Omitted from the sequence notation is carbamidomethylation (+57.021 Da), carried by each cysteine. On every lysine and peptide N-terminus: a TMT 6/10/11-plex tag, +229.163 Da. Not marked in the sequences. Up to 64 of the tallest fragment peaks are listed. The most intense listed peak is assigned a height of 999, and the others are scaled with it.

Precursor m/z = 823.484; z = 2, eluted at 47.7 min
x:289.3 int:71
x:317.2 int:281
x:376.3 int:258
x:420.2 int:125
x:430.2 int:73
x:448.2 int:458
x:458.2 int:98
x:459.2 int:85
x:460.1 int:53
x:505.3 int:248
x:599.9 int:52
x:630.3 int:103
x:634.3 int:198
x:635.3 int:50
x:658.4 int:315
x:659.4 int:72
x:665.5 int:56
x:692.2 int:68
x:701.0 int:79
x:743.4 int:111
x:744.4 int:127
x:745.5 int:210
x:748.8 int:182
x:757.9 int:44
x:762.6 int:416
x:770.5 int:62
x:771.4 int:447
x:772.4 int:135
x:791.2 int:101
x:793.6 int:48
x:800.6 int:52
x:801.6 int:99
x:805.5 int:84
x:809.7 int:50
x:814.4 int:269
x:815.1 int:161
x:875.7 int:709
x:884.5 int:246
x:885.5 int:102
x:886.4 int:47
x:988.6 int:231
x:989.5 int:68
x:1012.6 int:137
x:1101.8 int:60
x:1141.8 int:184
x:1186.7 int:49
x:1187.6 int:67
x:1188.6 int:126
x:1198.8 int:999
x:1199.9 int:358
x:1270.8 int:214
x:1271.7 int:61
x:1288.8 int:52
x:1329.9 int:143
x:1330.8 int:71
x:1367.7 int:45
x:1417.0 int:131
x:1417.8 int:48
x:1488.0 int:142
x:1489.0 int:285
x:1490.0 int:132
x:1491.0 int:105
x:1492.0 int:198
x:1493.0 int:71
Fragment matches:
ion	m/z
y1+ +K	376.3
y2+ +E	505.3
y3+ +E	634.3
y4+ +Q	762.6
y5+ +L	875.7
y6+ +I	988.6
y8+ +PL	1198.8
y8++	599.9
y9+ +M	1329.9
y9++	665.5
b1+ +S	317.2
b2+ +M	448.2
b4+ +PL	658.4
b5+ +I	771.4
b6+ +L	884.5
b7+ +Q	1012.6
b8+ +E	1141.8
b9+ +E	1270.8
y4-H2O+	744.4
y4-NH3+	745.5
b2-H2O+	430.2
a1+	289.3
a2+	420.2
parent-H2O++	814.4
y3+ isotope	635.3
b4+ isotope	659.4
b5+ isotope	772.4
b6+ isotope	885.5
y6+ isotope	989.5
y8+ isotope	1199.9
b9+ isotope	1271.7
y9+ isotope	1330.8
Match: SMPLILQEEK (prob. 0.99)
PTMs: only the fixed ones; Formula: C68[13C]8H130N14[15N]2O21S; Backbone bonds with an ion: 8 of 9; Protein match: Dystroglycan 1 (DAG1, Q14118); Location: 814-823; Species: Homo sapiens; Termini: one end was not made by the enzyme

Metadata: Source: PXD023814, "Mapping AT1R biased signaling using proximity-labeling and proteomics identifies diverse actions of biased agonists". The material is from Homo sapiens. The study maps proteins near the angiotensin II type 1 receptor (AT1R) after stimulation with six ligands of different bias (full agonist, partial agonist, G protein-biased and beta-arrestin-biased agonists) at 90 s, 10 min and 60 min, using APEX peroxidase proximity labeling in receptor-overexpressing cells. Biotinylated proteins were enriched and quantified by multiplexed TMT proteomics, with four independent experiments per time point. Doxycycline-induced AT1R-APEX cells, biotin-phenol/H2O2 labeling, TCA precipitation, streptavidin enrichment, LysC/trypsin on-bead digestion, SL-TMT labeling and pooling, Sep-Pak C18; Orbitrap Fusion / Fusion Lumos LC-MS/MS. The sample: material: cells (streptavidin-enriched proximity-labeled proteins); genotype: doxycycline-inducible AT1R-APEX overexpression; extract: biotin-streptavidin enrichment; method: TMT multiplexed labeling, Orbitrap. Enzyme: trypsin. The peptide ions were fragmented by CID. Low-resolution MS/MS; allow 0.5 m/z on fragment masses.